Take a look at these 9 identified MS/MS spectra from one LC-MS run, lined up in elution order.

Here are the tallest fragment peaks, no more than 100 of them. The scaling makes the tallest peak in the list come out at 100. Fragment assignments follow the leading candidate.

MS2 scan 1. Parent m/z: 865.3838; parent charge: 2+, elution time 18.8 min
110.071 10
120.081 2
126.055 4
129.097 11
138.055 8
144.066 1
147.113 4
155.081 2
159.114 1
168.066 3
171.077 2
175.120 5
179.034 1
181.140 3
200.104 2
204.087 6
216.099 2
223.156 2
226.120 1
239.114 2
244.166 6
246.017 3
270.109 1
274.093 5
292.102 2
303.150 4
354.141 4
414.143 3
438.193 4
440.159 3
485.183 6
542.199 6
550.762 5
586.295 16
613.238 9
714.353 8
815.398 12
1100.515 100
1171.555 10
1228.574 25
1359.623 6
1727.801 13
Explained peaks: y12 (1100.515) | y14 (1228.574) | y6 (586.295) | y9 (815.398) | y13 (1171.555) | b8-NH3 (613.238) | y8 (714.353) | y15 (1359.623) | b7-NH3 (542.199) | b6-NH3 (485.183) | y1 (175.120) | y12 2+ (550.762) | b5-NH3 (354.141) | internal PG (155.081) | b3 (200.104) | b4-H2O (239.114) | internal GAP (226.120)
Best match: GAAGNMGAPGMTGAPGEAGR
Confidence: fairly high
Intensity explained: 68% | Measured neutral mass: 1728.753 Da

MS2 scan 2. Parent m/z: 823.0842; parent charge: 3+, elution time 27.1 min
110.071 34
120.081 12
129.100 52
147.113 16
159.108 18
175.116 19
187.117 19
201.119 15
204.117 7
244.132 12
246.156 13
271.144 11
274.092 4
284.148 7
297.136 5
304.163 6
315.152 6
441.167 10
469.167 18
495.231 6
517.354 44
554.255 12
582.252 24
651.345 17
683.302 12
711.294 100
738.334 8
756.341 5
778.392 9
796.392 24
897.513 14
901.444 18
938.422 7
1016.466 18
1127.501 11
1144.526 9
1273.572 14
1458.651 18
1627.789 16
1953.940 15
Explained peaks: y7-H2O (796.392) | y8 (901.444) | y13 (1458.651) | y9 (1016.466) | y6 (651.345) | y1 (147.113) | y18 (1953.940) | y11 (1273.572) | imm(F) (120.081) | y2-H2O (244.132) | y10-NH3 (1127.501) | y10 (1144.526)
Best match: SLQGKPSVVLGQEQDSYGGKFDK
Confidence: fairly high
Intensity explained: 27% | Measured neutral mass: 2466.231 Da

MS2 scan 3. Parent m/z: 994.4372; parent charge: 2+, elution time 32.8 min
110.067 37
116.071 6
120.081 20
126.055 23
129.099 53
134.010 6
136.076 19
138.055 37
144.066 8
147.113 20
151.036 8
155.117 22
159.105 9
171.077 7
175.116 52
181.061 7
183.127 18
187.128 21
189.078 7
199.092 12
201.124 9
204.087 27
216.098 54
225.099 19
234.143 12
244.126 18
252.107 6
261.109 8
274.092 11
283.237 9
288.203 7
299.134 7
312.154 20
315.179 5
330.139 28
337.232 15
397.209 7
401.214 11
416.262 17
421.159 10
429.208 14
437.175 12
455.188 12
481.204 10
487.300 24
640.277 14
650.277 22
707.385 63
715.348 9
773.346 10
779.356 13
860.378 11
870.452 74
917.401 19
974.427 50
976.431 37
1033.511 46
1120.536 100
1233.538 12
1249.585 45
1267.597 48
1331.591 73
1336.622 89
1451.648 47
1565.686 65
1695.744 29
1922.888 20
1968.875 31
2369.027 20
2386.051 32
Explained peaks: y12 (1331.591) | b2 (216.098) | y9 (974.427) | y12-CH4SO (1267.597) | b3 (330.139) | imm(F) (120.081) | y1 (147.113) | imm(Y) (136.076) | y8 (917.401) | b6-NH3 (640.277) | b4 (429.208) | y2 (234.143) | a4 (401.214) | y7 (860.378) | y6 (773.346) | y3 (397.209)
Best match: SQNVNNPIM(ox)GGSFNDYSK
Confidence: fairly high
Intensity explained: 24% | Measured neutral mass: 1986.860 Da

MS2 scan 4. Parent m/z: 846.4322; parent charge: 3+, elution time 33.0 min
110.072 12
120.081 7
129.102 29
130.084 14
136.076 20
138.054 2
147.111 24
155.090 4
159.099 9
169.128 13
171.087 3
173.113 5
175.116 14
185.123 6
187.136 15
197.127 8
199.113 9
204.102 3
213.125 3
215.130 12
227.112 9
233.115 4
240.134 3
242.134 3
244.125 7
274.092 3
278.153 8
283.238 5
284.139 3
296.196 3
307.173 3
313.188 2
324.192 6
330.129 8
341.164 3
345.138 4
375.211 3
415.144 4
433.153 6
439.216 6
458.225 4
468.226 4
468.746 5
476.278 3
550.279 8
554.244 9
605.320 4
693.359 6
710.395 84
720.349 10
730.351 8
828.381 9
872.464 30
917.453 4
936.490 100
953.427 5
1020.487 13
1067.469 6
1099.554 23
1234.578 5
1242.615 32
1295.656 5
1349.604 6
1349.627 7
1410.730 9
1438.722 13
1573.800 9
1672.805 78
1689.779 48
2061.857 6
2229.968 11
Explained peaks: y8 (936.490) | y6 (710.395) | b11 (1242.615) | b7 (872.464) | y9 (1099.554) | imm(Y) (136.076) | y1 (175.116) | b13 (1438.722) | a13 (1410.730) | y9 2+ (550.279) | y6-NH3 (693.359) | y11 (1295.656) | y8 2+ (468.746) | y5 2+ (307.173)
Best match: VQDRPIYPESGPVYPEPPQNVR
Confidence: fairly high
Intensity explained: 41% | Measured neutral mass: 2536.275 Da

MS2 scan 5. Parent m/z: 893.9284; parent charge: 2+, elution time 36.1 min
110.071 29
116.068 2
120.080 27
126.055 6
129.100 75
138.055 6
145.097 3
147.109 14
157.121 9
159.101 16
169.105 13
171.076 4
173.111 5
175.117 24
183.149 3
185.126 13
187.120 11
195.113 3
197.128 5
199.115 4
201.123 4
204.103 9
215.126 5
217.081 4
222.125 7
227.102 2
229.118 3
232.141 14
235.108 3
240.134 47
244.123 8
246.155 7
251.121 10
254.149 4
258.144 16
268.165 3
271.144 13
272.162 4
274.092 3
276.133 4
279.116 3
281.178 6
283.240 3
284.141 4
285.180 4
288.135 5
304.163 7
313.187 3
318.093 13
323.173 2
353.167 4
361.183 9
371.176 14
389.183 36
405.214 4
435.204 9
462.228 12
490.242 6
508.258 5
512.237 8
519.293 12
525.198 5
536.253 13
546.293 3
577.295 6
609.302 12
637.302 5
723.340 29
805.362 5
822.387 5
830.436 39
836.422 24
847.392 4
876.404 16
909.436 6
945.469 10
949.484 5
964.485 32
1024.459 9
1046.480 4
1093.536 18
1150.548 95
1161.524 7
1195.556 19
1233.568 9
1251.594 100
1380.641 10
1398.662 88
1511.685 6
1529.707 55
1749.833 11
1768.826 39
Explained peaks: y11 (1251.594) | y10 (1150.548) | y12 (1398.662) | y13 (1529.707) | b2-H2O (240.134) | b3 (389.183) | y8 (964.485) | y6 (723.340) | imm(F) (120.080) | y1 (175.117) | y7 (836.422) | y9 (1093.536) | b2 (258.144) | b3-H2O (371.176) | y2 (232.141) | b4 (536.253) | y5 (609.302) | y4 (462.228) | internal MF-CO (251.121) | y12-H2O (1380.641) | y11-H2O (1233.568) | y3 (361.183) | b10-NH3 (1161.524) | y13-H2O (1511.685) | a4 (508.258) | b5 (637.302) | b7-H2O (805.362) | b9-H2O (1046.480) | internal MF (279.116)
Best match: EKMFTGEQINFTEGR
Confidence: high
Intensity explained: 56% | Measured neutral mass: 1785.842 Da
Looks chimeric with: SDDFQYSDPVDGSISR [z=2] - b3 (318.093) | y8 (830.436) | y9 (945.469) | y11 (1195.556)

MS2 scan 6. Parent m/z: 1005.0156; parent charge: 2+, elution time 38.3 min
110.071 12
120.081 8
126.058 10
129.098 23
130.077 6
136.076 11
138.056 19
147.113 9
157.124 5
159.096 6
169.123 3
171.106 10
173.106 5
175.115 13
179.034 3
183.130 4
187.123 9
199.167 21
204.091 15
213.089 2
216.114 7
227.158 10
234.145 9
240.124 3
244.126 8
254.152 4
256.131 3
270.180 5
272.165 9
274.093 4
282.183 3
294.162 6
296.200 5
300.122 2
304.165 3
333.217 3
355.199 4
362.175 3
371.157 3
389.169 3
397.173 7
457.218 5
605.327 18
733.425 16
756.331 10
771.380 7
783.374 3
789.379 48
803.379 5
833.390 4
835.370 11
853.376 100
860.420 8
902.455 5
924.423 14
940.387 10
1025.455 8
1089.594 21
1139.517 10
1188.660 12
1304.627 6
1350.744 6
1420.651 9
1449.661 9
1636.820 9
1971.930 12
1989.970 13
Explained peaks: y10 (1089.594) | y6 (605.327) | y7 (733.425) | y11 (1188.660) | y15 (1636.820) | y2 (234.145) | y1 (147.113) | b3 (272.165) | imm(F) (120.081) | b3-H2O (254.152) | b4-H2O (355.199) | y3 (333.217)
Best match: VATTADDFVDQIKGSQVSK
Confidence: high
Intensity explained: 18% | Measured neutral mass: 2008.017 Da

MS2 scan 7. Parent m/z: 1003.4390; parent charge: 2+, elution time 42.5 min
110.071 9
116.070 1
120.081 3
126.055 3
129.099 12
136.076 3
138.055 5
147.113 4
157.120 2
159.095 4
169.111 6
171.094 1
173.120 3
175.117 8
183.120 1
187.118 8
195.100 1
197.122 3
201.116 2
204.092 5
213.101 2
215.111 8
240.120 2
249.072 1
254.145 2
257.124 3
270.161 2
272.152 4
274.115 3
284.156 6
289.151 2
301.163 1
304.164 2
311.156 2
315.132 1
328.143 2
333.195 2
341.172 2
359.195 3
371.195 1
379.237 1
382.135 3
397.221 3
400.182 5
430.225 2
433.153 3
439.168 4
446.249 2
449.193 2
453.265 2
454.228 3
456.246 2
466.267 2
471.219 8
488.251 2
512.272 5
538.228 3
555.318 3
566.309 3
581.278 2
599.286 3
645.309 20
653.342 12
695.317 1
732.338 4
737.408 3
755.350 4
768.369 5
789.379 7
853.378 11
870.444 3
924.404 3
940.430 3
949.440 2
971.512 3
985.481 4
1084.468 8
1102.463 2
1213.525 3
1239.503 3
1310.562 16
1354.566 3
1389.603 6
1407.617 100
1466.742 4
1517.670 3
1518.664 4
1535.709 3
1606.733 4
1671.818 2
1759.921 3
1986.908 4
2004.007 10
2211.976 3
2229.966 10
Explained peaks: y13 (1407.617) | y12 (1310.562) | y5 (653.342) | y10 (1084.468) | y1 (175.117) | b5 (471.219) | y13-H2O (1389.603) | y6 (768.369) | b4 (400.182) | y14-NH3 (1518.664) | imm(F) (120.081) | y11 (1213.525) | y14-H2O (1517.670) | internal GQA (257.124) | y4 (566.309)
Best match: DVGQAQPPEGSGDDSPFFR
Confidence: fairly high
Intensity explained: 40% | Measured neutral mass: 2004.863 Da

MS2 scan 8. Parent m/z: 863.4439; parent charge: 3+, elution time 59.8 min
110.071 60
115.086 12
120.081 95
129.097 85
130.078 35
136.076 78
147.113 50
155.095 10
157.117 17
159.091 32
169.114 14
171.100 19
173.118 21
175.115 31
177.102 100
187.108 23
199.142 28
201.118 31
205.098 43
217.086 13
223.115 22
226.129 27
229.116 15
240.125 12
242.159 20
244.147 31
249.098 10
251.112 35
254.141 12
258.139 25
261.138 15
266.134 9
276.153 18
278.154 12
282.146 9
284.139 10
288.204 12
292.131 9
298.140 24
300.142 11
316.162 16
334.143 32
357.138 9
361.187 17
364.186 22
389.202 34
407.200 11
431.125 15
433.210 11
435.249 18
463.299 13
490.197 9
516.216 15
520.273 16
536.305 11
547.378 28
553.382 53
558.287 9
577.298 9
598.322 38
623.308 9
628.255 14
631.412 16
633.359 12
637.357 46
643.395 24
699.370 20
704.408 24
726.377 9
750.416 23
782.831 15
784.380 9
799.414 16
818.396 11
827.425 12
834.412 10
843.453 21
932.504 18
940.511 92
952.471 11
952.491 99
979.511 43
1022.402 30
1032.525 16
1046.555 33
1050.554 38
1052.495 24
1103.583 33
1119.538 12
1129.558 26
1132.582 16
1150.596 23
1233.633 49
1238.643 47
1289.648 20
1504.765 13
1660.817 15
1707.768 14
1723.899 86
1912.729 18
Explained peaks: b8 (952.491) | imm(Y) (136.076) | imm(H) (110.071) | y1 (147.113) | b11-H2O (1233.633) | y9 (1046.555) | y6 (704.408) | b10 (1150.596) | y8 (932.504) | b10-H2O (1132.582) | y4 (520.273) | b9-NH3 (1032.525) | b4 (463.299) | y2 (278.154) | y5 (633.359) | y3 (407.200) | internal PDYN (490.197)
Best match: VIIHPDYNPTTYQNDIALIEMK
Confidence: high
Intensity explained: 21% | Measured neutral mass: 2587.310 Da

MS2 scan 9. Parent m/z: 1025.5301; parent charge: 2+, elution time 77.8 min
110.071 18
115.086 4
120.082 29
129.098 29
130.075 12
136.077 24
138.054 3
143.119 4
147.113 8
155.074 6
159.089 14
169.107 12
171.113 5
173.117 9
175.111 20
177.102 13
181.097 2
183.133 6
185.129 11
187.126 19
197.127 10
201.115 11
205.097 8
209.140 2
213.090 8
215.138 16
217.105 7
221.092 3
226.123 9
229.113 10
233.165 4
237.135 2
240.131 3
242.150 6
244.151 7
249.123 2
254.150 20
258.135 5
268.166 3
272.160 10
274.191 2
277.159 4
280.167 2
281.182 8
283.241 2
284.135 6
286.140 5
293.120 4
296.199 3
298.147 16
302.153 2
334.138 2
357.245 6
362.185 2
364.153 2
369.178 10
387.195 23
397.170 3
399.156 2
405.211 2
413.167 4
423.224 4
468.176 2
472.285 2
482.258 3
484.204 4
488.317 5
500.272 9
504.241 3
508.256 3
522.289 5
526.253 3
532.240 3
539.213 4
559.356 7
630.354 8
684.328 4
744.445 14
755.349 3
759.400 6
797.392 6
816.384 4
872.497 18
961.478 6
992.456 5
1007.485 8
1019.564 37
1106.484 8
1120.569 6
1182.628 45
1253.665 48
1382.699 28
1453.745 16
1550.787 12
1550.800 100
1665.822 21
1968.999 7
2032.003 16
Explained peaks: y14 (1550.800) | y11 (1253.665) | y10 (1182.628) | y9 (1019.564) | imm(F) (120.082) | y12 (1382.699) | imm(Y) (136.077) | y15 (1665.822) | b3-H2O (254.150) | y8 (872.497) | y13 (1453.745) | b2 (215.138) | y7 (744.445) | internal PAEA (369.178) | b3 (272.160) | b2-H2O (197.127) | b5 (500.272) | y5 (559.356) | internal GLD (286.140) | y4 (488.317) | internal GL (171.113) | internal GL-CO (143.119) | internal DPAE (413.167) | internal PAEAY (532.240) | b5-H2O (482.258) | internal EAY (364.153) | y2 (274.191)
Best match: ITGLDPAEAYFQNAATLVR
Confidence: high
Intensity explained: 50% | Measured neutral mass: 2049.046 Da

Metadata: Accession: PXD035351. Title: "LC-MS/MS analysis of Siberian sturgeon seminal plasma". The biological source of the sample is Acipenser baerii. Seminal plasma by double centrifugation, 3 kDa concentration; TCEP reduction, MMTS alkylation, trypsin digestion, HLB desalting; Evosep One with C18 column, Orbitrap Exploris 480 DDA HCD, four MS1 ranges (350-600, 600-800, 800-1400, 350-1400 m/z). Sample conditions: material: seminal plasma; treatment: LH-RH injection. The protease here was trypsin. Source instrument: Orbitrap Exploris 480.